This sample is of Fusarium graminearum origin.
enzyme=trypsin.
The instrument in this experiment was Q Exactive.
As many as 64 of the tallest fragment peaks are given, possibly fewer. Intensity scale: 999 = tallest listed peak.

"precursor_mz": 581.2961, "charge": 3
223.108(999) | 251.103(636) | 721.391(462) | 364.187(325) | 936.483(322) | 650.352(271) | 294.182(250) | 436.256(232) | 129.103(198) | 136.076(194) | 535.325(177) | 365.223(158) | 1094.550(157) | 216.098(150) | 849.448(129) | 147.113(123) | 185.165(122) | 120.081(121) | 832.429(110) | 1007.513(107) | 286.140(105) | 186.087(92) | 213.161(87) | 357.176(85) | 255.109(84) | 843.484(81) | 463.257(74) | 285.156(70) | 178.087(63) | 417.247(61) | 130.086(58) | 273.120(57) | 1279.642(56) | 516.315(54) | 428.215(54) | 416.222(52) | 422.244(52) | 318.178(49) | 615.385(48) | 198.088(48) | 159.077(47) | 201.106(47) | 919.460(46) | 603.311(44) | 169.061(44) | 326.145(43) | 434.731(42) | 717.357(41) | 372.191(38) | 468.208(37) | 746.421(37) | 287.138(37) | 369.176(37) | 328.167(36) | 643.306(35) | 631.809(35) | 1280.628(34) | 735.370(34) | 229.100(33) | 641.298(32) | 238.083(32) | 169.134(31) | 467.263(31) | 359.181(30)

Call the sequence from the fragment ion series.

The precursor, m/z 581.2961 with charge state 3+, has neutral mass 1740.866 Da.

In the y series, reading runs from the C-terminus and begins at water plus a proton (19.018):
y1 147.113: +128.095 = K
y2 294.182: +147.069 = F
y3 365.223: +71.041 = A
y4 436.256: +71.033 = A
y5 535.325: +99.069 = V
y6 650.352: +115.027 = D
y7 721.391: +71.039 = A
y8 849.448: +128.057 = Q
y9 936.483: +87.035 = S
y10 1007.513: +71.030 = A
y11 1094.550: +87.037 = S
y13 1279.642: +185.092 = a gap that may be A + N, or G + Q (this step gives no order)
How far from the last y ion to MH+? 462.23 = a gap of unknown composition

b ions: N-terminus first, starting mass one proton (1.007):
b2 251.103: +250.096 = a gap that may be S + Y (this step gives no order)
b3 364.187: +113.084 = L/I
b4 463.257: +99.070 = V
b? 735.370: +272.113 = a gap of unknown composition

The steps fix {250.096}LV{185.092}SASQADVAAFK, where a mass stands for residues that they leave open. Leu and Ile weigh the same, so both are written L.

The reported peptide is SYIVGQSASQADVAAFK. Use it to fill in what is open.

Gap 250.096 -> SY (250.095)
Gap 185.092 -> GQ (185.080)
Its calculated mass is 1740.868 Da, and the precursor gives 1740.866.

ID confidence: very strong, 99%
What each peak is: y(1) at 147.113 | y(2) at 294.182 | y(3) at 365.223 | y(4) at 436.256 | y(5) at 535.325 | y(6) at 650.352 | y(7) at 721.391 | y(8) at 849.448 | y(9) at 936.483 | y(10) at 1007.513 | y(11) at 1094.550 | y(13) at 1279.642 | b(2) at 251.103 | b(3) at 364.187 | b(4) at 463.257 | b(7) at 735.370 | y(1)-18 at 129.103 | y(1)-17 at 130.086 | y(8)-17 at 832.429 | y(8)-18^2 at 416.222 | y(9)-17 at 919.460 | y(13)-17^2 at 631.809 | b(7)-18 at 717.357 | a(2) at 223.108 | int(SA) at 159.077 | int(IV-28) at 185.165 | int(GQ) at 186.087 | int(QS-18) at 198.088 | int(IV) at 213.161 | int(QS) at 216.098 | int(GQS-18) at 255.109 | int(GQS) at 273.120 | int(VGQ) at 285.156 | int(ADV) at 286.140 | int(QSA) at 287.138 | int(ADVA) at 357.176 | int(VGQS) at 372.191 | immonium F at 120.081 | immonium Y at 136.076